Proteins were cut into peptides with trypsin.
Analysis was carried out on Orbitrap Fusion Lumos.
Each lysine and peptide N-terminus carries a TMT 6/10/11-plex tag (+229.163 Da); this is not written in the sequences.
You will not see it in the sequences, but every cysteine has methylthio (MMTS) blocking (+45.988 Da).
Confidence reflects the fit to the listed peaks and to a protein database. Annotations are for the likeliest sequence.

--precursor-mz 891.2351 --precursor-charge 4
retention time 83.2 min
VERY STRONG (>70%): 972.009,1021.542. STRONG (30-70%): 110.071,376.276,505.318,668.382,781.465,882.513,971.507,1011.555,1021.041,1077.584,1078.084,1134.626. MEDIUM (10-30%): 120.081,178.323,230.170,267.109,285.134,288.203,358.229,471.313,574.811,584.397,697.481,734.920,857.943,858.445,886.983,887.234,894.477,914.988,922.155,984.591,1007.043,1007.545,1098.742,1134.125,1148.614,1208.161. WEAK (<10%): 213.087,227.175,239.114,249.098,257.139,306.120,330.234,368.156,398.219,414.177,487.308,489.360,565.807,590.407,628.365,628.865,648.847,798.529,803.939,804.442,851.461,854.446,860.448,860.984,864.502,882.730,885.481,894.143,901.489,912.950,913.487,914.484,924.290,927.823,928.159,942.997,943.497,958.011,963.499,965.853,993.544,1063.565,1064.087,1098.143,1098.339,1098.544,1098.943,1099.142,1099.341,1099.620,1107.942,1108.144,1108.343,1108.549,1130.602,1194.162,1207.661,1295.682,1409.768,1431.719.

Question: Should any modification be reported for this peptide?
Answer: Modifications to report: none.

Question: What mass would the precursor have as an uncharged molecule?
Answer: Neutral mass: 3560.911 Da; formula: (m/z − 1.00728) × 4.

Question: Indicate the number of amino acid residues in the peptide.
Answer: Residue count: 27.

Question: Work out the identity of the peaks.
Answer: immonium H at 110.071, immonium F at 120.081, int LL at 227.175, cleaved tag at 230.170, int HE-CO at 239.114, int HE-H2O at 249.098, int FH-CO at 257.139, int HE at 267.109, int FH at 285.134, a1 at 330.234, b1 at 358.229, int HET at 368.156, y1 at 376.276, int LFH at 398.219, int FHE at 414.177, b2 at 471.313, y2-H2O at 487.308, y2 at 505.318, y7-H2O++ at 565.807, y7++ at 574.811, b3 at 584.397, b9++ at 628.365, b9++ isotope at 628.865, y3 at 668.382, b4 at 697.481, b11++ at 734.920, y4 at 781.465, b5 at 798.529, b13++ at 857.943, b13++ isotope at 858.445, y5-H2O at 864.502, y5 at 882.513, prec-NH3++++ at 886.983, prec-NH3++++ isotope at 887.234, b22+++ at 894.143, b14++ at 914.484, b14++ isotope at 914.988, b23+++ at 927.823, b23+++ isotope at 928.159, b15++ at 942.997, b15++ isotope at 943.497, b16++ at 971.507, b16++ isotope at 972.009, b7 at 984.591, y6-H2O at 993.544, y6 at 1011.555, b17++ at 1021.041, b17++ isotope at 1021.542, b18++ at 1077.584, b18++ isotope at 1078.084, b8 at 1099.620, y7-H2O at 1130.602, b19++ at 1134.125, b19++ isotope at 1134.626, y7 at 1148.614, b20++ at 1207.661, b20++ isotope at 1208.161, y8 at 1295.682

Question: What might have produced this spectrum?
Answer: QLLLTADDRVNPCIGGVILFHETLYEK 0.99

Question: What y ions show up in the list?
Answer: y1, y2, y3, y4, y5, y6, y7 and y8.

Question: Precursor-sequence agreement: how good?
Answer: The mass error is -0.8 ppm, as the calculated m/z is 891.2358.

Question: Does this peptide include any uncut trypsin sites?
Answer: missed=1; after R9.

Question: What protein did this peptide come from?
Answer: Fructose-bisphosphate aldolase (Aldoart1, A6ZI46), residues 116 to 142.